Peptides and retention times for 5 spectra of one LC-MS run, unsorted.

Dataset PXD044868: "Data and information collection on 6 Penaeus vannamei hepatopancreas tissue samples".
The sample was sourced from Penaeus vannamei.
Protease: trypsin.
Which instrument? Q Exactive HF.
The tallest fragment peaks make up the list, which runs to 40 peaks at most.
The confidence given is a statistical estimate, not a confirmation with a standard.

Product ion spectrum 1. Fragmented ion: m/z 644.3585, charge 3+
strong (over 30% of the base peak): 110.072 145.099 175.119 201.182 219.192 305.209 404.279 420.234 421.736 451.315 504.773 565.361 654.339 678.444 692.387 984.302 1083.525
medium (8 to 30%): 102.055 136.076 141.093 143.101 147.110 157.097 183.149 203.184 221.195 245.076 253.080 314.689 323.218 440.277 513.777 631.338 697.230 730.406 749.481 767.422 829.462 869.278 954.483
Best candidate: [iTRAQ8plex]-VSSNFDEVALNK[iTRAQ8plex] (0.99)
Ion assignments: imm(E) at 102.055, b1 at 404.279, y1 at 451.315, y2 at 565.361, y3 at 678.444, b4 at 692.387, y4 at 749.481, b6 at 954.483, b7 at 1083.525
tR = 39.0 min

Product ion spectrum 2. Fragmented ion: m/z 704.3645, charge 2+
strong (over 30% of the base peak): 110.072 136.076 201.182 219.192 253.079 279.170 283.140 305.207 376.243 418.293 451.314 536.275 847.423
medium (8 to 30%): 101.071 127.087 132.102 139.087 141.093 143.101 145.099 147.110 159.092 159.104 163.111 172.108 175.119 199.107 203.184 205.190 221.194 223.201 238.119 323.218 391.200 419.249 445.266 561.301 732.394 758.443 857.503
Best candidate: [iTRAQ8plex]-AC[Carbamidomethyl]PVDPGQFL (0.99)
Ion assignments: imm(Q) at 101.071, y1 at 132.102, y2 at 279.170, int(PGQ) at 283.140, b1 at 376.243, b2 at 536.275, y5 at 561.301, b4 at 732.394, b5 at 847.423
tR = 48.8 min

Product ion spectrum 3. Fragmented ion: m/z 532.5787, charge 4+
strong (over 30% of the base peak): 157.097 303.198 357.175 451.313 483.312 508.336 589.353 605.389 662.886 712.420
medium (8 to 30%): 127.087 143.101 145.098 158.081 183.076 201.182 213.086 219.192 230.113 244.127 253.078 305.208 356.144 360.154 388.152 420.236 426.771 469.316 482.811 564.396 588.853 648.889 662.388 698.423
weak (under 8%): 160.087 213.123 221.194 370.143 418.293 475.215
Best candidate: [iTRAQ8plex]-DK[iTRAQ8plex]IPDFVVPGK[iTRAQ8plex] (0.99)
Ion assignments: int(PD) at 213.086, y3++ at 303.198, tag ion at 305.208, int(PDF) at 360.154, b1 at 420.236, b2++ at 426.771, y1 at 451.313, b3++ at 483.312, y2 at 508.336, b5++ at 589.353, y3 at 605.389, b6++ at 662.886, b7++ at 712.420
tR = 40.7 min

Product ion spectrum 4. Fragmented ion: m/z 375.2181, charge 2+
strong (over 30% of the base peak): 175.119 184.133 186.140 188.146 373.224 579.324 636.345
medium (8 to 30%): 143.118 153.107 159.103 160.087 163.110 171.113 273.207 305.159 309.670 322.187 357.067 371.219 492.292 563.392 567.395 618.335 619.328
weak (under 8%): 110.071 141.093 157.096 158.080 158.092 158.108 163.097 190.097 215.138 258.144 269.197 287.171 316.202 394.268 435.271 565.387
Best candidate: LGSGIFR (0.99)
Ion assignments: a2 at 143.118, y1-NH3 at 158.092, b2 at 171.113, y1 at 175.119, b3 at 258.144, y2-NH3 at 305.159, y6-H2O++ at 309.670, y2 at 322.187, y3 at 435.271, y4 at 492.292, y5 at 579.324, y6-H2O at 618.335, y6 at 636.345
tR = 31.9 min

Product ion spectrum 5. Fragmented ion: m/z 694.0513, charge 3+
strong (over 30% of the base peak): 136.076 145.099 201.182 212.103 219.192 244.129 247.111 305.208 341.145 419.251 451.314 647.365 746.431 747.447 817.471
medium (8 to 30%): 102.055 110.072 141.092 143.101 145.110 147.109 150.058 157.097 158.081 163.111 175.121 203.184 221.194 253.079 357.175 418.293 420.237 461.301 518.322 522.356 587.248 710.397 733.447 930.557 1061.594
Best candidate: [iTRAQ8plex]-NVEVAIMK[iTRAQ8plex]PNEPM (0.99)
Ion assignments: imm(E) at 102.055, y1 at 150.058, y2 at 247.111, int(PNE) at 341.145, b1 at 419.251, b2 at 518.322, y5 at 587.248, b3 at 647.365, b4 at 746.431, b8++ at 747.447, b5 at 817.471, b6 at 930.557, b7 at 1061.594
tR = 41.6 min